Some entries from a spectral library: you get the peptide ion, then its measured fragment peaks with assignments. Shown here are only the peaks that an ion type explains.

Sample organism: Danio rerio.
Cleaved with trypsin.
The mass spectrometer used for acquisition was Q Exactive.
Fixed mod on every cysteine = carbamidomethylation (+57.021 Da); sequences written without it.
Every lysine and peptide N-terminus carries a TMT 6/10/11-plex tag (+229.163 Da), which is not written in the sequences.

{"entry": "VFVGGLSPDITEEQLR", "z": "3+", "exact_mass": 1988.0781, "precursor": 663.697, "msms": [[158.093,14,"y_1-NH3"],[175.119,15,"y_1"],[185.092,14,"internal SP"],[213.087,42,"internal PD"],[230.170,83,"whole tag"],[300.120,13,"internal SPD"],[301.244,14,"a_1"],[329.238,42,"b_1"],[476.308,53,"b_2"],[575.374,20,"b_3"],[632.399,39,"b_4"],[689.419,100,"b_5"],[775.392,47,"y_6"],[888.479,22,"y_7"],[1100.560,21,"y_9"]]}
Estimated probability: 0.99